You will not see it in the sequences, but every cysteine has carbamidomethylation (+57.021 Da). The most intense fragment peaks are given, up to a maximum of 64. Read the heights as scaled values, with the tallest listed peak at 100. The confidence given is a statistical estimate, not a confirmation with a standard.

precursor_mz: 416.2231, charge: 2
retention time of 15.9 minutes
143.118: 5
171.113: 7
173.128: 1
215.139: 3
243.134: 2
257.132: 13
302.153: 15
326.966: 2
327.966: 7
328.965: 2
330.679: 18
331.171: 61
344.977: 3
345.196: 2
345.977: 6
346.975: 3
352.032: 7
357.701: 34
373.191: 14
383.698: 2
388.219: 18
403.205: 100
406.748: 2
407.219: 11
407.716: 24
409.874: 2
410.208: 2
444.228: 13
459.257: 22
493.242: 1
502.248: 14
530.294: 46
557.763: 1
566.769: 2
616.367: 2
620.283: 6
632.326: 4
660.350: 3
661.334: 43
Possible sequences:
#1 GLMAAPSGK, 99%
PTMs: none
Mass error: -0.5 ppm
Intensity explained: 49%
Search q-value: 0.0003
Neutral mass: 830.432 Da
Stretches of unproven order: G1-L2, P6-K9
Labelled peaks:
| m/z | ion |
|---|---|
| 388.219 | y_4 |
| 459.257 | y_5 |
| 530.294 | y_6 |
| 661.334 | y_7 |
| 331.171 | y_7^2 |
| 171.113 | b_2 |
| 302.153 | b_3 |
| 373.191 | b_4 |
| 444.228 | b_5 |
| 143.118 | a_2 |
| 345.196 | a_4 |
| 407.219 | parent-H2O^2 |

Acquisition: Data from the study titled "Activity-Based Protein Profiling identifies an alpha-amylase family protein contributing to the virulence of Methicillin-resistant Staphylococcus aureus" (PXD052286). The material is from Staphylococcus aureus. Digestion: trypsin. Data were collected with CID fragmentation on LTQ Orbitrap.